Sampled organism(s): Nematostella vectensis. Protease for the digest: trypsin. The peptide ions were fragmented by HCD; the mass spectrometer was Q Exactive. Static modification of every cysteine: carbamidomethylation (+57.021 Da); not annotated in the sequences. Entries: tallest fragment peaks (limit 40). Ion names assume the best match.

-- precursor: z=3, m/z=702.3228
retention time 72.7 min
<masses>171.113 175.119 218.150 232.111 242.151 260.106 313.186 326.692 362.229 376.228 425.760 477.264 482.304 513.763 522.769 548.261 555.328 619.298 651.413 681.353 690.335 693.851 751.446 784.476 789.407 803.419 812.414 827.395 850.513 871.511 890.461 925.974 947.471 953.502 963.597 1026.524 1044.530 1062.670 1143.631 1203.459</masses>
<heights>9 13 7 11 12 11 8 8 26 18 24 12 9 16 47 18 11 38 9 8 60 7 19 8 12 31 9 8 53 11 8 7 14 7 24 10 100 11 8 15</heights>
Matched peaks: 175.119: y_1, 548.261: y_5, 619.298: y_6, 690.335: y_7, 803.419: y_8, 171.113: b_2, 242.151: b_3, 313.186: b_4, 1203.459: b_12
Peptide call: AVAAGNSCNQDDVIAAANMGR
Estimated probability: 90%
Other candidates: n/a
Chemical formula: C82H137N29O32S2
Calculated mass: 2103.9426 Da
Precursor mass error: +1.9 ppm
Intensity explained: 28%
Bonds covered: 9 of 20
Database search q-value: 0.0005
Protein match: Talin (NEMVEDRAFT_v1g159935, A7RL15)
Residues: 2209-2229
Measured neutral mass: 2103.947 Da
Order taken from the database: A1-V2, G5-D12, A17-G20